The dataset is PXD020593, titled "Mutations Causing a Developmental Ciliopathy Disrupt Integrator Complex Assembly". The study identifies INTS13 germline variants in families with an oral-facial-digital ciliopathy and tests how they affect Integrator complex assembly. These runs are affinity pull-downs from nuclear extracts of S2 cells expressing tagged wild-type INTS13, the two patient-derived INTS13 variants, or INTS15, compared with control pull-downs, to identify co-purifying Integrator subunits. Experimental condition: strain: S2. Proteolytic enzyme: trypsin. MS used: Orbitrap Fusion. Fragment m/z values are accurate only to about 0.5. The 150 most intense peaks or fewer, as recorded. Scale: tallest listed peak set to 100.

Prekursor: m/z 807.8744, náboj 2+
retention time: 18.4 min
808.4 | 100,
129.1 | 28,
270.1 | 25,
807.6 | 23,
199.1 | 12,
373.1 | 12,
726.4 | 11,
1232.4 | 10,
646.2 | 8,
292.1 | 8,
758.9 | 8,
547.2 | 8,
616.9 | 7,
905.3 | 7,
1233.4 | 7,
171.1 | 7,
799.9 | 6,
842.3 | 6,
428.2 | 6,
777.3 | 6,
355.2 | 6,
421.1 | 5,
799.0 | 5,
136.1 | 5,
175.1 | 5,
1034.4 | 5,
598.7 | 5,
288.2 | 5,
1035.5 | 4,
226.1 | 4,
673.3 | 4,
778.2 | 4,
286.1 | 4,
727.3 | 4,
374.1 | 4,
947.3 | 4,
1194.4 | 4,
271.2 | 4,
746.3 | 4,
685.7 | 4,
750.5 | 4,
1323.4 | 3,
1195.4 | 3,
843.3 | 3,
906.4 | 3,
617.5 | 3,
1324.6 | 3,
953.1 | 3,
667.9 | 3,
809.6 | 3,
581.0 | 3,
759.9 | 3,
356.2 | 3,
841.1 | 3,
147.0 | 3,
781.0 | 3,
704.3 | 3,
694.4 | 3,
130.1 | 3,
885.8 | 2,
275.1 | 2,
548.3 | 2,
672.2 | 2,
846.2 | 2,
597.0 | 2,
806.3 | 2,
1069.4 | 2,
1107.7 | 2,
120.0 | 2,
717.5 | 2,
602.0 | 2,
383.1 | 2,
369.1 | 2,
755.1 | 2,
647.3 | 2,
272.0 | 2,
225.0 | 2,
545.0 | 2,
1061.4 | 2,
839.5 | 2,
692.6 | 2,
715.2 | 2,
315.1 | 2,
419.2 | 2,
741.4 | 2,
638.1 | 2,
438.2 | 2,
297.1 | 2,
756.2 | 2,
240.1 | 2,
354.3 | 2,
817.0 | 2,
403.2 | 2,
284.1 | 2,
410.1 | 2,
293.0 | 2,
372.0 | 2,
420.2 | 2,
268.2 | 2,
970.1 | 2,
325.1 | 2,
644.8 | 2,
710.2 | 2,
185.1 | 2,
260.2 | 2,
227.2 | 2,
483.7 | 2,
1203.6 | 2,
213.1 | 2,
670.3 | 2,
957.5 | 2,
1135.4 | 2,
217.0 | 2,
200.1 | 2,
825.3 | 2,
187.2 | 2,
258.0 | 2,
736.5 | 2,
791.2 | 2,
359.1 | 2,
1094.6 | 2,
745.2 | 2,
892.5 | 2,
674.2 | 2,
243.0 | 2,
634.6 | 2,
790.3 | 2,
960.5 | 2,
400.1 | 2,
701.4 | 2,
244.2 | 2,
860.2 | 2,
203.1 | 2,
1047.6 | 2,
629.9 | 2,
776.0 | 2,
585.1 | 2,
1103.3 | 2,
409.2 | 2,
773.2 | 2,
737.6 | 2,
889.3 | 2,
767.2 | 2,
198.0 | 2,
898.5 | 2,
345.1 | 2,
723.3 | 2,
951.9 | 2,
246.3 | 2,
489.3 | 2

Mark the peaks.
y1+ +R (175.1), y2+ +L (288.2), y3+ +M (419.2), y4+ +Q (547.2), y5+ +V (646.2), y6+ +M (777.3), y7+ +Q (905.3), y8+ +E (1034.4), y9+ +C[Carbamidomethyl] (1194.4), y10+ +E (1323.4), y11++ +K (726.4), b2+ +YK (292.1), b3+ +E (421.1), b4+ +C[Carbamidomethyl] (581.0), b5+ +E (710.2), y2-H2O+ (270.1), b2-NH3+ (275.1), b3-H2O+ (403.2), precursor-H2O++ (799.0), y4+ isotope (548.3), y5+ isotope (647.3), y7+ isotope (906.4), y9+ isotope (1195.4), y10+ isotope (1324.6)

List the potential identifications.
YKEC[Carbamidomethyl]EQMVQMLR (99%)

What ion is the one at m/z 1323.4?
The peak at m/z 1323.4 is assigned to y10+, which represents the last 10 residues (ECEQMVQMLR), charge 1+.

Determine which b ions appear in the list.
b2, b3, b4 and b5.